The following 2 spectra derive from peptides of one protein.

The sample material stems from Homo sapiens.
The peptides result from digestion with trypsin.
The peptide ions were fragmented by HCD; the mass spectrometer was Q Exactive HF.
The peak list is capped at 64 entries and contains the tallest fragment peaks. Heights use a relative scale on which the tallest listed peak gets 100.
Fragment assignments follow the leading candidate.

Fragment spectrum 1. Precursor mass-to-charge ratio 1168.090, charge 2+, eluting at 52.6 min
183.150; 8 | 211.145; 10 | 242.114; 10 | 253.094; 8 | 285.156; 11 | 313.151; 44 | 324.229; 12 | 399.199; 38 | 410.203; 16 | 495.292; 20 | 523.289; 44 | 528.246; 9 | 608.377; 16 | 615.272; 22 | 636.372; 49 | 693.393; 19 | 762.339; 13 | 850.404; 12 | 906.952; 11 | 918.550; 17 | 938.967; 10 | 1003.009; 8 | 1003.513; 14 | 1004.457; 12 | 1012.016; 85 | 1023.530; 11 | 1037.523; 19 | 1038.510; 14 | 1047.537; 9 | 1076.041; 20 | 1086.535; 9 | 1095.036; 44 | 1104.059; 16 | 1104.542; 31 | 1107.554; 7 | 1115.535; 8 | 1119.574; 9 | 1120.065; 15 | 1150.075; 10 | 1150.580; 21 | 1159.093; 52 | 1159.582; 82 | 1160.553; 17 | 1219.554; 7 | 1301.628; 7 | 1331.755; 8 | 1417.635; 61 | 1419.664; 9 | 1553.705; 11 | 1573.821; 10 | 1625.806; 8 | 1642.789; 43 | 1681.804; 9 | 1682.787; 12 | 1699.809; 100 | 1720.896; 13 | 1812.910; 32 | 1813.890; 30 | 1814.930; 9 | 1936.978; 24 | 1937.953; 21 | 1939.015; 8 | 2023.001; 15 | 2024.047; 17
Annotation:
mz,ion
399.199,y3
528.246,y4
615.272,y5
762.339,y6
1004.457,y8
1219.554,y10
1417.635,y12
1642.789,y14
1699.809,y15
850.404,y15 2+
1812.910,y16
906.952,y16 2+
2023.001,y18
1012.016,y18 2+
1047.537,y19 2+
1076.041,y20 2+
1119.574,y21 2+
242.114,b3
313.151,b4
410.203,b5
523.289,b6
636.372,b7
693.393,b8
918.550,b10
1331.755,b14
1573.821,b16
1720.896,b17
1936.978,b19
1037.523,b20 2+
1095.036,b21 2+
1681.804,y15-H2O
1682.787,y15-NH3
1003.009,y18-H2O 2+
1003.513,y18-NH3 2+
1038.510,y19-H2O 2+
1086.535,b21-NH3 2+
285.156,a4
495.292,a6
608.377,a7
1159.093,p-H2O 2+
1159.582,p-NH3 2+
183.150,PI-CO internal
211.145,PI internal
253.094,HD internal
324.229,PII internal
Ranking:
- PSGAPIIGPKPTSQNQFSEHDK | confident

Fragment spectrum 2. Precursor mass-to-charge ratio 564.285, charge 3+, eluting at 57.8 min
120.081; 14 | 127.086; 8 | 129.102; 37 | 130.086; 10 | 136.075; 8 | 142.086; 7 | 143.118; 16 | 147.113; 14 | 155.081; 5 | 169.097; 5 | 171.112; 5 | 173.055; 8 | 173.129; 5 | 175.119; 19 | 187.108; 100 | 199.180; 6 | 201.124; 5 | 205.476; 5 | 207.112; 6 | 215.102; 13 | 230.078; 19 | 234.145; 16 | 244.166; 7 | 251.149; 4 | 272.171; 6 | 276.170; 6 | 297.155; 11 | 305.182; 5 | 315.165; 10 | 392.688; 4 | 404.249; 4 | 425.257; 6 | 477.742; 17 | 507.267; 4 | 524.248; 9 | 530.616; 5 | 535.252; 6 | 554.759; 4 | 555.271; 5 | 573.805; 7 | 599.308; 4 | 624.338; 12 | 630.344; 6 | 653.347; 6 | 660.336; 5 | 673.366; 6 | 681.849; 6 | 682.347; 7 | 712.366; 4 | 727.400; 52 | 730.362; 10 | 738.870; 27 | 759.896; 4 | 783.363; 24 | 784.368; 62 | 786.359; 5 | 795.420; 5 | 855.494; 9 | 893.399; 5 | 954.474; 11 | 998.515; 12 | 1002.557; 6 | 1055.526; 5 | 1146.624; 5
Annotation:
mz,ion
147.113,y1
234.145,y2
305.182,y3
404.249,y4
630.344,y6
727.400,y7
855.494,y8
1002.557,y9
1146.624,y11
573.805,y11 2+
624.338,y12 2+
681.849,y13 2+
738.870,y14 2+
215.102,b2
129.102,y1-H2O
130.086,y1-NH3
730.362,y14-NH3 2+
187.108,a2
143.118,VA-CO internal
171.112,VA internal
230.078,ND internal
276.170,FK internal
120.081,immonium F
682.347,y13 2+ isotope
Ranking:
- DVNDTGSFKPPEVASK | confident

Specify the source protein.
Tight junction protein 1 (TJP1, Q07157).